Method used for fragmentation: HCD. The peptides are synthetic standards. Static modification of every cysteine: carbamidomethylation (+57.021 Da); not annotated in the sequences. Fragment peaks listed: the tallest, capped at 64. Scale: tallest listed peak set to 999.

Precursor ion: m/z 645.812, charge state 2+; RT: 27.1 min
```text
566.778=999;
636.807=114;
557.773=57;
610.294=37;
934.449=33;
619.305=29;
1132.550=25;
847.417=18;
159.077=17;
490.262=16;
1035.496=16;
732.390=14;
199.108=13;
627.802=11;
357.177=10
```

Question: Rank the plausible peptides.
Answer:
* ASPTSDIESVER | high

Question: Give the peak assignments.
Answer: 159.08 (b2), 199.11 (internal PT), 357.18 (b4), 490.26 (y4), 557.77 (y10-H2O 2+), 566.78 (y10 2+), 610.29 (y11 2+), 619.31 (y5), 636.81 (parent-H2O 2+), 732.39 (y6), 847.42 (y7), 934.45 (y8), 1035.50 (y9), 1132.55 (y10)

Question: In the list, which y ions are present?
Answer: y4, y5, y6, y7, y8, y9, y10 and y11.

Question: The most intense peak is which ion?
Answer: At m/z 566.778 the ion is y10 2+, which denotes the last 10 residues (PTSDIESVER), charge 2+.

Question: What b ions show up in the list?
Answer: b2 and b4.

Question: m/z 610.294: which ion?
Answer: You are looking at y11 2+ at m/z 610.294, which corresponds to the last 11 residues (SPTSDIESVER), charge 2+.